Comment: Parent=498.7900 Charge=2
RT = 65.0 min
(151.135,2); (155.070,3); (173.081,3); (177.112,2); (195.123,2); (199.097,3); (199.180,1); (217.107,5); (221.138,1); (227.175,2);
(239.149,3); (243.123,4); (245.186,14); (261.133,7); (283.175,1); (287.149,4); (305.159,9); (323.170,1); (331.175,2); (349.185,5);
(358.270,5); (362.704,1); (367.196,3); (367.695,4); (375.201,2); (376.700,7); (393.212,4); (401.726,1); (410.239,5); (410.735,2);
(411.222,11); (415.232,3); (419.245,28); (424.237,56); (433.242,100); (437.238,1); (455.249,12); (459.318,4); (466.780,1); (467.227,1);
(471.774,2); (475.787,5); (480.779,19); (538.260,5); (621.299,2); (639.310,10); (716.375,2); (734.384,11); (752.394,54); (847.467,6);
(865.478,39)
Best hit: EHSIATLLL
Est. probability: 99%
Chemical formula: C45H77N11O14 | Monoisotopic mass: 995.5651 Da | Precursor error: +0.3 ppm | Species: Homo sapiens | Observed mass: 995.565 Da | Stretches of unproven order: E1-I4
Annotation: 245.186 y2, 358.270 y3, 459.318 y4, 467.227 b4, 538.260 b5, 639.310 b6, 752.394 b7, 376.700 b7^2+, 865.478 b8, 433.242 b8^2+, 227.175 y2-H2O, 621.299 b6-H2O, 734.384 b7-H2O, 367.695 b7-H2O^2+, 847.467 b8-H2O, 424.237 b8-H2O^2+

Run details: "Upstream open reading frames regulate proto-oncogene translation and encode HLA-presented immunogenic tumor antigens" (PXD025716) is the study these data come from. Sample from Homo sapiens. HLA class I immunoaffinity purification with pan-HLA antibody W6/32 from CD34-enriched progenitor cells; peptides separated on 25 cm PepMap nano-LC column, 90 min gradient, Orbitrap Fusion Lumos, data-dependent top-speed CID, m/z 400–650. The samples were not digested with a protease. The fragments were produced by CID.